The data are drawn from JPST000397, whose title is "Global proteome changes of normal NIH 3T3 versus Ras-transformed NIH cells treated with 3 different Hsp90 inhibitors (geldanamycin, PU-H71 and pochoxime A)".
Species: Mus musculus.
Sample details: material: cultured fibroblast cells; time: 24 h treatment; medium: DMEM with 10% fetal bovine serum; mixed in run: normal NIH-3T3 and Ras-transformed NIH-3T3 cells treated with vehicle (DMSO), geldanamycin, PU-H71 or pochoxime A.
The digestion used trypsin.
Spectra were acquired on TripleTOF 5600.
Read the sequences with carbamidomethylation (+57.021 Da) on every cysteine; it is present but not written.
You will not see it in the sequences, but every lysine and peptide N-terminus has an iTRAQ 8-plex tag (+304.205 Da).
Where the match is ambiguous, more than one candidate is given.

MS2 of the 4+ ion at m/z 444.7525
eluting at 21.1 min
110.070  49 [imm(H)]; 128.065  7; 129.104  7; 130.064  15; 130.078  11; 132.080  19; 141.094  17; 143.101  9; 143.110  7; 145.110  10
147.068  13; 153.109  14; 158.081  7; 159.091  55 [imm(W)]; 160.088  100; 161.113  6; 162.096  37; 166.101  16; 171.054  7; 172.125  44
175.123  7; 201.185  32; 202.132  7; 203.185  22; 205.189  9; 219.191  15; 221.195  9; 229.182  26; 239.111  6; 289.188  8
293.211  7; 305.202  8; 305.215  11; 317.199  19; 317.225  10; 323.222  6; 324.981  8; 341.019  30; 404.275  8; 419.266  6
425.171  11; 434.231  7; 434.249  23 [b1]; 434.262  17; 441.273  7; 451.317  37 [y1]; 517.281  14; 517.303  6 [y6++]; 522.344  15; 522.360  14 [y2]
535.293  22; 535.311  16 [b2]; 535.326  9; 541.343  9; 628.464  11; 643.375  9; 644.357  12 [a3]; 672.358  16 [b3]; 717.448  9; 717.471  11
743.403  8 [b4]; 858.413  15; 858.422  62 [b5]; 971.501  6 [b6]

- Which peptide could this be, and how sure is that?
  - ETHADLWPAK	almost certain

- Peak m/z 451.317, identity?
  What appears at m/z 451.317 is y1, namely the last residue (K), charge 1+.